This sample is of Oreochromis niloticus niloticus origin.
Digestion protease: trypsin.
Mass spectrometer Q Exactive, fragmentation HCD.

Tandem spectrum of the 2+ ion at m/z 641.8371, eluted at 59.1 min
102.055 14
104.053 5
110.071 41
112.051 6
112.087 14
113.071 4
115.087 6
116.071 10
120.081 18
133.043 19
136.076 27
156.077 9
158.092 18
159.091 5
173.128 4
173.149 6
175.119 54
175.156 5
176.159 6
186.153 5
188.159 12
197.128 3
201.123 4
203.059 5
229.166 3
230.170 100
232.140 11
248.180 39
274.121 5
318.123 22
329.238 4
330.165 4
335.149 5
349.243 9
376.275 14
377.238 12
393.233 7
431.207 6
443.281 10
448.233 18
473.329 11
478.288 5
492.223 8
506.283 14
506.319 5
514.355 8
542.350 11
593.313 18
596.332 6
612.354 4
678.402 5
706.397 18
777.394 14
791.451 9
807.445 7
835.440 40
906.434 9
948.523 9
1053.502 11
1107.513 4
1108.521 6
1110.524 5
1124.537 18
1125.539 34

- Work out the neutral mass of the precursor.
  1281.660 Da, i.e. (m/z − 1.00728) × 2.

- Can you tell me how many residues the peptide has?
  8 residues long.

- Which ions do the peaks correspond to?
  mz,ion
175.119,y1
335.149,y2
448.233,y3
777.394,y6
906.434,y7
377.238,b1
506.283,b2
593.313,b3
706.397,b4
835.440,b5
948.523,b6
158.092,y1-NH3
318.123,y2-NH3
431.207,y3-NH3
349.243,a1
478.288,a2
678.402,a4
807.445,a5
330.165,ESL internal
102.055,imm(E)
112.087,imm(R-NH3)
120.081,imm(F)
133.043,imm(C(cam))
230.170,whole tag

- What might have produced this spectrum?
  1. (+229.16)-FESLELC(+57.02)R, 99%

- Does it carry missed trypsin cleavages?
  No, none.